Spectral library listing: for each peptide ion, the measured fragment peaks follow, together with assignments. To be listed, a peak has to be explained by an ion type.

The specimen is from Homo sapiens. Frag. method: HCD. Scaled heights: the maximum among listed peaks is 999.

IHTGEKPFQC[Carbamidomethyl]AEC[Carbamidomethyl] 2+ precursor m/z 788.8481
110.071 153 immonium H
223.155 137 a2
239.114 123 int. HT
251.150 999 b2
288.118 38 int. TGE
334.187 47 b3-18
352.198 248 b3
391.210 21 b4-18
409.220 25 b4
416.213 40 int. TGEK
425.177 47 int. HTGE
510.266 31 a5
520.254 66 b5-18
538.262 162 b5
648.346 59 b6-18
654.770 30 y11-18^2
663.776 275 y11^2
666.356 145 b6
723.300 275 y12-18^2
732.305 455 y12^2
779.842 536 parent-18^2
814.285 57 y6
893.326 69 y7-18
911.337 928 y7
1021.425 22 y8-18
1022.405 21 y8-17
1039.432 206 y8
1168.473 46 y9
1207.479 21 y10-18
1225.496 310 y10
1308.535 116 y11-18
1326.545 661 y11
Estimated confidence: 0.99

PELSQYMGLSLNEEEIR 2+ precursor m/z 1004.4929
136.076 50 immonium Y
175.119 202 y1
199.108 369 a2
201.123 37 int. LS
216.098 55 int. SQ
227.103 999 b2
288.203 170 y2
340.187 511 b3
409.208 77 b4-18
417.247 90 y3
427.218 202 b4
537.266 107 b5-18
546.290 76 y4
555.278 182 b5
675.327 78 y5
690.351 79 a6
718.340 244 b6
789.378 242 y6
902.460 335 y7
989.489 764 y8
995.988 185 parent-17^2
1019.488 73 b9
1102.564 195 y9
1159.595 927 y10
1290.635 787 y11
1453.713 501 y12
1581.765 88 y13
1668.794 254 y14
Estimated confidence: 0.99

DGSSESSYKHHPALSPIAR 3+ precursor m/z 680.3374
110.071 279 immonium H
173.056 243 b2
175.119 94 y1
232.093 138 a3
242.078 158 b3-18
260.090 183 b3
329.110 151 b4-18
412.754 388 y8^2
481.288 190 y9^2
543.331 141 y5
549.820 183 y10^2
608.262 148 b11^2
622.998 155 y17^3
656.419 168 y6
674.340 100 parent-18^3
727.461 168 y7
738.919 207 y13^2
782.427 389 y14^2
782.927 673 y14^2 iso1
824.498 999 y8
846.958 193 y15^2
890.479 268 y16^2
961.561 157 y9
1060.462 264 b10-18
1215.532 150 b11
Estimated confidence: 0.99